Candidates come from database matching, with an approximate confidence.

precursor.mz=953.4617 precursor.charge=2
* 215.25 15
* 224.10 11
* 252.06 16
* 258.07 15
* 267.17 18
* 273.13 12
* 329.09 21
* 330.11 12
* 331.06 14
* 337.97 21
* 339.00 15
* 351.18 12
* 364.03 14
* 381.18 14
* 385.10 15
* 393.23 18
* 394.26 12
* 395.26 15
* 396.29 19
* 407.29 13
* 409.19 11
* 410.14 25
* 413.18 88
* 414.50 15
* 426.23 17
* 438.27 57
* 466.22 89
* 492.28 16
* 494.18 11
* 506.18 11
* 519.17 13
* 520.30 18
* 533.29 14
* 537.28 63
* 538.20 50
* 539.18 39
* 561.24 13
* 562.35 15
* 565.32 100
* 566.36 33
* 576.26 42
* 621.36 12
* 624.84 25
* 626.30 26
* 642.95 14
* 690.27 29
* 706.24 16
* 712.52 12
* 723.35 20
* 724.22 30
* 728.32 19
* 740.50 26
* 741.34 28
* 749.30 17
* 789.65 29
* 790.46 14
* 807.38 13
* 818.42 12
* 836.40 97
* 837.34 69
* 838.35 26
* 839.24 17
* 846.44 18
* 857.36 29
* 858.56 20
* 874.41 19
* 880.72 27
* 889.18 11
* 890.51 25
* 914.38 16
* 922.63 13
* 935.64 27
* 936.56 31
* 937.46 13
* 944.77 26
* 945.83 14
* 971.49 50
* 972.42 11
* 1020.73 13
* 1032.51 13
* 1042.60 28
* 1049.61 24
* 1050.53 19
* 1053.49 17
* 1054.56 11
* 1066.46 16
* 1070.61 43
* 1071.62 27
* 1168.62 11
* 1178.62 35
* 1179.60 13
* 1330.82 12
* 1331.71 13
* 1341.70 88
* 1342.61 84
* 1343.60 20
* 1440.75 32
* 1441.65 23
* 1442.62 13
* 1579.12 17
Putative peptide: TLNHVYENVPYYHEK
P(correct): 0.99
Also possible: none found
Modifications: none | Cleavages seen: 10 of 14 | Measured neutral mass: 1904.909 Da
What each peak is:
215.25  b2
329.09  b3
395.26  y3-18
413.18  y3
438.27  a4
466.22  b4
537.28  a5
565.32  b5
566.36  b5 13C
576.26  y4
728.32  b6
818.42  y6-18
836.40  y6
846.44  y13^2
857.36  b7
858.56  b7 13C
971.49  b8
972.42  b8 13C
1032.51  y8-17
1049.61  y8
1050.53  y8 13C
1053.49  b9-17
1054.56  b9-17 13C
1070.61  b9
1071.62  b9 13C
1178.62  y9
1179.60  y9 13C
1341.70  y10
1342.61  y10 13C
1440.75  y11
1441.65  y11 13C

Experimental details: The sample: organism: enrichment culture (Acetobacterium wieringae and Comamonas sp.); material: cells; medium: H2/bicarbonate minimal medium; treatment: no isoprene; time: 10 days. The proteins were cleaved with trypsin. Which instrument and fragmentation? Orbitrap Fusion Lumos and HCD. Fragment tolerance: 0.5 m/z.